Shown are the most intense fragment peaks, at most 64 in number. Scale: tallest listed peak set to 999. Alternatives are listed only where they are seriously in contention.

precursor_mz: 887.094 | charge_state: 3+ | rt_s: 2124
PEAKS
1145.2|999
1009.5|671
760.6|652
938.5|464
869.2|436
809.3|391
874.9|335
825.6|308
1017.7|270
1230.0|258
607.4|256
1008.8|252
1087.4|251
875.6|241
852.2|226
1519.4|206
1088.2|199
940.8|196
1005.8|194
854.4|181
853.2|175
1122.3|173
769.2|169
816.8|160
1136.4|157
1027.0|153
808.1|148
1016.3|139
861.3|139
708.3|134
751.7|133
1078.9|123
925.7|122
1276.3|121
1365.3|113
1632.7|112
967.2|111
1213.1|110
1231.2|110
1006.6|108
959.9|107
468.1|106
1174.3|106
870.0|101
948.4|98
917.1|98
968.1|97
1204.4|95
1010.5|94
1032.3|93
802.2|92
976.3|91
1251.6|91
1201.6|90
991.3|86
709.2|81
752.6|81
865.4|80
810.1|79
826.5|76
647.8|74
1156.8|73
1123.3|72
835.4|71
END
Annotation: {"607.4": "y5", "708.3": "y6", "809.3": "y7", "938.5": "y8", "1009.5": "y9", "1251.6": "y11", "874.9": "y15^2", "948.4": "y16^2", "1087.4": "y18^2", "1145.2": "y19^2", "1201.6": "y20^2", "1230.0": "y21^2", "647.8": "b11^2", "769.2": "b13^2", "825.6": "b14^2", "861.3": "b15^2", "976.3": "b17^2", "1027.0": "b18^2", "1156.8": "b20^2", "468.1": "b5-18", "760.6": "b13-18^2", "1632.7": "b14-18", "816.8": "b14-18^2", "917.1": "b16-18^2", "810.1": "y7+i", "1010.5": "y9+i"}
Call: EAGIDYDM(ox)NRINEIAETTPYLSK
Confidence: 99%
Chemical formula: C114H179N29O42S
Bonds covered: 15 of 22
From protein: Dihydroxy-acid dehydratase (ilvD, A0A2T5IPE6)
Neutral mass: 2658.260 Da

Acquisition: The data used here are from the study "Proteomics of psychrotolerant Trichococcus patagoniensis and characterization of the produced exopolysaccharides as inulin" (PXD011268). This sample is of Trichococcus patagoniensis origin. Experimental condition: strain: DSM 18806T; material: cells; treatment: growth at 30 °C; extract: French press lysate, in-gel tryptic digest; fraction: gel slice b. The digestion used trypsin. Spectra from LTQ Orbitrap, fragmentation method CID. Fragment m/z values are accurate only to about 0.5.